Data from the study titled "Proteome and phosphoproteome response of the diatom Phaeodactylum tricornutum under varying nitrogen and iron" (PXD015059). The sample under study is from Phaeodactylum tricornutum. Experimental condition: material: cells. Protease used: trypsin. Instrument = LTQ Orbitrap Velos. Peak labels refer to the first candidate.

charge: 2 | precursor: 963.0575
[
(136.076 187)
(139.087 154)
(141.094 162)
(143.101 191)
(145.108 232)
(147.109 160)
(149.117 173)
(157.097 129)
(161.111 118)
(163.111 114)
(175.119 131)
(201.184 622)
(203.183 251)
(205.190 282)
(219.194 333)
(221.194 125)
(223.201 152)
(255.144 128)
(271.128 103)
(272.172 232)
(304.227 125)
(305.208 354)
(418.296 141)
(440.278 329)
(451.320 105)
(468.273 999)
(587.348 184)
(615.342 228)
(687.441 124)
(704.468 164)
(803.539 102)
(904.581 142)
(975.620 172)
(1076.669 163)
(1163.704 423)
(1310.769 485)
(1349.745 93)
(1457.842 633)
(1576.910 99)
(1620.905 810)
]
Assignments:
136.076  Y immonium
175.119  y1
255.144  y2-17
272.172  y2
440.278  a1
468.273  b1
587.348  a2
615.342  b2
687.441  y3-17
704.468  y3
803.539  y4
904.581  y5
975.620  y6
1076.669  y7
1163.704  y8
1310.769  y9
1457.842  y10
Shortlist:
* [+304.2054]-YFFSTATVK[+304.2054]PR, probability 0.99
Elemental formula: C77[13C]14H141N21[15N]2O22; Theoretical neutral mass: 1924.1032 Da; Precursor mass error: -1.4 ppm; Protein match: Uncharacterized protein (PHATRDRAFT_54686, B7G2A6); Species: Phaeodactylum tricornutum; Order not fixed by the main ion series: none